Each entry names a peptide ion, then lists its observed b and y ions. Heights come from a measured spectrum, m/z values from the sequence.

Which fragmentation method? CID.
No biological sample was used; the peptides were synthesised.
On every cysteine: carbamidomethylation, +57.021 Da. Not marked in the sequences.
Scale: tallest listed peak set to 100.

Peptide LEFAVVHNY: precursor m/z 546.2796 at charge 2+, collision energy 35
182.081	4	y1+
243.134	46	b2+
266.629	1	y4++
296.124	6	y2+
316.164	1	y5++
390.202	14	b3+
425.216	11	y7++
433.183	29	y3+
455.743	8	b8++
461.239	15	b4+
489.738	2	y8++
532.251	47	y4+
560.308	15	b5+
631.320	31	y5+
659.376	12	b6+
702.357	28	y6+
796.435	10	b7+
849.425	100	y7+
910.478	5	b8+
978.468	3	y8+

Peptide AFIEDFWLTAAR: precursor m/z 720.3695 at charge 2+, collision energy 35
219.113	10	b2+
246.156	16	y2+
317.193	41	y3+
332.197	13	b3+
359.206	1	y6++
418.241	100	y4+
432.740	1	y7++
461.239	15	b4+
490.253	1	y8++
531.325	70	y5+
554.775	1	y9++
576.266	17	b5+
611.317	78	y10++
684.851	4	y11++
717.404	7	y6+
723.335	1	b6+
864.473	38	y7+
909.414	48	b7+
979.500	53	y8+
1022.498	73	b8+
1108.542	68	y9+
1123.546	39	b9+
1194.583	15	b10+
1221.626	28	y10+
1265.620	14	b11+
1368.695	1	y11+

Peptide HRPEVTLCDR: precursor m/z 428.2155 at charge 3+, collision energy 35
145.577	1	y2++
147.587	2	b2++
175.119	29	y1+
225.592	2	y3++
260.635	45	b4++
282.134	13	y4++
290.146	9	y2+
294.167	24	b2+
310.169	40	b5++
332.658	9	y5++
360.693	54	b6++
382.192	2	y6++
417.235	25	b7++
446.713	1	y7++
450.177	100	y3+
495.240	25	y8++
497.250	10	b8++
520.263	24	b4+
554.764	38	b9++
563.261	68	y4+
573.290	22	y9++
619.331	35	b5+
664.308	52	y5+
720.379	14	b6+
763.377	10	y6+
833.463	6	b7+
892.419	2	y7+
989.472	3	y8+

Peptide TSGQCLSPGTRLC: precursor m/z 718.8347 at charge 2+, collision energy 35
246.108	1	b3+
292.133	2	y2+
352.181	1	y6++
374.167	2	b4+
448.234	7	y3+
452.239	1	y8++
532.255	1	y9++
534.198	3	b5+
549.281	2	y4+
573.272	4	b11++
596.284	2	y10++
606.303	4	y5+
624.795	14	y11++
629.814	19	b12++
647.282	11	b6+
668.311	1	y12++
703.356	100	y6+
734.314	10	b7+
790.388	45	y7+
831.367	1	b8+
888.388	1	b9+
903.472	12	y8+
989.436	3	b10+
1063.502	12	y9+
1145.537	5	b11+
1191.561	1	y10+
1248.582	1	y11+
1258.621	6	b12+
1335.614	1	y12+

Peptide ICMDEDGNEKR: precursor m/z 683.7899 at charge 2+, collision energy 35
274.122	41	b2+
302.164	1	y5++
303.214	21	y2+
359.678	6	y6++
405.162	13	b3+
424.199	14	y7++
432.257	12	y3+
481.712	12	y8++
520.189	39	b4+
546.299	10	y4+
547.233	37	y9++
603.321	80	y5+
627.248	100	y10++
649.232	38	b5+
718.348	44	y6+
764.259	26	b6+
821.280	3	b7+
847.390	87	y7+
935.323	4	b8+
962.417	90	y8+
1064.366	18	b9+
1093.458	81	y9+
1192.461	13	b10+
1253.489	6	y10+

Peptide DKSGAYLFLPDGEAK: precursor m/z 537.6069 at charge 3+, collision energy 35
194.595	1	b4++
218.150	1	y2+
244.129	2	b2+
260.124	1	y5++
308.650	19	y6++
311.645	1	b6++
347.193	1	y3+
365.193	10	y7++
368.187	7	b7++
388.183	1	b4+
404.214	1	y4+
438.727	9	y8++
441.721	16	b8++
459.220	1	b5+
495.269	2	y9++
498.263	100	b9++
519.241	3	y5+
546.790	1	b10++
576.800	1	y10++
604.303	3	b11++
612.319	1	y11++
616.294	85	y6+
622.283	5	b6+
632.814	1	b12++
684.346	1	y13++
697.335	3	b13++
729.378	12	y7+
732.854	1	b14++
735.367	9	b7+
748.393	1	y14++
876.446	8	y8+
882.436	14	b8+
989.530	1	y9+
995.520	8	b9+
1223.631	1	y11+

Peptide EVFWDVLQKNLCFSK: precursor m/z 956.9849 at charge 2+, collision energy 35
376.187	9	b3+
381.213	18	y3+
541.244	43	y4+
562.266	5	b4+
569.308	8	y9++
573.303	1	b9++
618.842	18	y10++
630.325	5	b10++
654.328	25	y5+
676.356	18	y11++
677.293	31	b5+
686.867	7	b11++
768.371	77	y6+
769.395	100	y12++
776.361	33	b6+
840.416	7	b13++
842.929	69	y13++
889.445	41	b7+
892.464	39	y14++
896.466	83	y7+
1017.504	19	b8+
1024.524	66	y8+
1137.609	98	y9+
1145.599	15	b9+
1236.677	65	y10+
1259.642	10	b10+
1351.704	58	y11+
1372.726	31	b11+
1532.757	14	b12+
1537.783	16	y12+
1679.825	11	b13+
1684.852	3	y13+
1766.857	6	b14+

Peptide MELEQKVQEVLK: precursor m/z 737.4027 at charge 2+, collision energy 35
260.197	9	y2+
261.090	15	b2+
358.221	1	y6++
359.265	9	y3+
374.174	10	b3+
422.269	1	y7++
486.298	4	y8++
488.308	10	y4+
493.752	1	b8++
503.217	9	b4+
550.819	5	y9++
558.274	5	b9++
607.361	100	y10++
607.808	100	b10++
616.366	27	y5+
631.276	8	b5+
664.350	2	b11++
671.882	13	y11++
715.435	37	y6+
759.371	4	b6+
843.530	30	y7+
858.439	18	b7+
971.588	32	y8+
986.498	7	b8+
1100.631	20	y9+
1115.540	11	b9+
1213.715	13	y10+
1214.609	24	b10+
1327.693	15	b11+
1342.758	1	y11+

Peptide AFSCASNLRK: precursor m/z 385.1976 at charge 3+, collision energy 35
147.113	1	y1+
152.111	1	y2++
208.653	1	y3++
219.113	18	b2+
265.674	1	y4++
309.190	1	y5++
344.709	1	y6++
416.298	1	y3+
424.724	2	y7++
466.175	1	b4+
468.240	100	y8++
504.240	1	b9++
530.341	1	y4+
537.213	1	b5+
541.774	12	y9++
617.373	1	y5+
624.245	1	b6+
688.410	1	y6+
738.288	1	b7+
848.441	1	y7+